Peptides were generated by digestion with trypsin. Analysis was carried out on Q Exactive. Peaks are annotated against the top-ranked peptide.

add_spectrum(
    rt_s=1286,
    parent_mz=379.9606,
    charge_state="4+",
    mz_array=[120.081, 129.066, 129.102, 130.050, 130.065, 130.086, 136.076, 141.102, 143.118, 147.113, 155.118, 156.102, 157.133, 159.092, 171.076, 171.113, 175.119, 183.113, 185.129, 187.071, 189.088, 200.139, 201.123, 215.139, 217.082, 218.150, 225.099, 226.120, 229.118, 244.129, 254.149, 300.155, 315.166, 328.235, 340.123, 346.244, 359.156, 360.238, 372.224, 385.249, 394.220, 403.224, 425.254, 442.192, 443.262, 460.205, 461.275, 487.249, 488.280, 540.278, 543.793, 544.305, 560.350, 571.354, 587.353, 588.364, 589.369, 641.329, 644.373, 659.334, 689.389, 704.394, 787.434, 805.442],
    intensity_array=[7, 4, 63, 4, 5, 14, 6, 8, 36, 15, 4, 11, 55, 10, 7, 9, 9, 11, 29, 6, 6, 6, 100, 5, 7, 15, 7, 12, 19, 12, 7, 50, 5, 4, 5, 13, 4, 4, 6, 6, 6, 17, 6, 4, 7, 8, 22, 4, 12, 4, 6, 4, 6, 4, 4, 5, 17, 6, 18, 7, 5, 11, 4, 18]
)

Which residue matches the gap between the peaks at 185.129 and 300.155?
The spacing comes out at 115.026. That corresponds to aspartate (D), residue mass 115.027.

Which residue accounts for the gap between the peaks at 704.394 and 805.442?
gap=101.048; residue=threonine (T); residue mass=101.048

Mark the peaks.
y1-H2O at 129.102; y1-NH3 at 130.086; internal-GI-CO at 143.118; y1 at 147.113; a2 at 157.133; internal-GI at 171.113; b2 at 185.129; internal-EG at 187.071; internal-TD-CO at 189.088; y2-H2O at 200.139; y2-NH3 at 201.123; internal-IT at 215.139; internal-TD at 217.082; y2 at 218.150; internal-LD at 229.118; internal-DK at 244.129; b3 at 300.155; internal-DKA at 315.166; y3-H2O at 328.235; y3 at 346.244; internal-DKD at 359.156; internal-KDK at 372.224; y7-H2O++ at 394.220; y7++ at 403.224; y4-H2O at 443.262; internal-TDKD at 460.205; y4 at 461.275; internal-DKDK at 487.249; y9++ at 488.280; y10-H2O++ at 543.793; y5-H2O at 571.354; y5 at 589.369; y6 at 704.394; y7-H2O at 787.434; y7 at 805.442

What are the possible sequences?
ALDIEGITDKDKAK [almost certain]